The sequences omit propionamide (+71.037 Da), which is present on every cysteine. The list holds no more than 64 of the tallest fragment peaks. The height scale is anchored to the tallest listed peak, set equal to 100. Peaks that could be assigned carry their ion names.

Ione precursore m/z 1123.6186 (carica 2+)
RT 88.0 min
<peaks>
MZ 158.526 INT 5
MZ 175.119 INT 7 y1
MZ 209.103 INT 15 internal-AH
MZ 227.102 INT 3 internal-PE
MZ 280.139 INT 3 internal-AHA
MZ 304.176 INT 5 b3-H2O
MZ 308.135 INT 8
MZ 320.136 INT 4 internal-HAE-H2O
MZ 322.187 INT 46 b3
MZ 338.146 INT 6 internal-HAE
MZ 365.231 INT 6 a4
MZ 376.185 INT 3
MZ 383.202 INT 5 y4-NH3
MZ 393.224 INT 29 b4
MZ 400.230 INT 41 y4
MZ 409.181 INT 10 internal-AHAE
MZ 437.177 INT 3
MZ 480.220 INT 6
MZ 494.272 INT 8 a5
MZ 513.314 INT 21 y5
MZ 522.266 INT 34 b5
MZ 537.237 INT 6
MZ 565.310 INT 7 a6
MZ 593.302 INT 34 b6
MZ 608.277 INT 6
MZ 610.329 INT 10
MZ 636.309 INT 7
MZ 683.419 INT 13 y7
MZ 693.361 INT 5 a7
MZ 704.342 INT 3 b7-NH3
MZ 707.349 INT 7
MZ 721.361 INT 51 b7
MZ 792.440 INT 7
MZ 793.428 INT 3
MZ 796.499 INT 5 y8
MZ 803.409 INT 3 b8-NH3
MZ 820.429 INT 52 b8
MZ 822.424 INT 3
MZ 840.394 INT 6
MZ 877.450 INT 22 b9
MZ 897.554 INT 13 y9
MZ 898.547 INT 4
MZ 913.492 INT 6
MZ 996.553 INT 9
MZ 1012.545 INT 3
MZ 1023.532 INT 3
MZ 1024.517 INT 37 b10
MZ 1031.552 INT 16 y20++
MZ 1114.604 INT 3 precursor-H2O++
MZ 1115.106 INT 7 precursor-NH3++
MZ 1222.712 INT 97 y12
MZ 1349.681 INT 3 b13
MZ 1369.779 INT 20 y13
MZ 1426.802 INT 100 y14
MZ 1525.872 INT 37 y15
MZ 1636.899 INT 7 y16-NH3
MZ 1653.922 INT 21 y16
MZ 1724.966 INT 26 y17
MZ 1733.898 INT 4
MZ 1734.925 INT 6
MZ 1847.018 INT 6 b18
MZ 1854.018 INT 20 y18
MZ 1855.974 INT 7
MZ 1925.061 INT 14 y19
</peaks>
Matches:
1. IAHAEAQVGFPEVTLGILPGAR (prob. 99%)
Modified residues: none; Bonds covered: 15 of 21; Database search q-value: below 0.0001; Source protein: Peroxisomal bifunctional enzyme (EHHADH, A0AAA9SND8); Position in protein: 113-134; Taxon: Bos taurus; Order not fixed by the main ion series: I1-A2, P11-V13, G16-I17, P19-A21

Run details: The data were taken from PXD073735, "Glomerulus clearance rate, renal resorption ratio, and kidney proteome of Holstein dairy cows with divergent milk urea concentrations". The sample was prepared from Bos taurus. Peptides were generated by digestion with trypsin. Spectrometer: Q Exactive HF.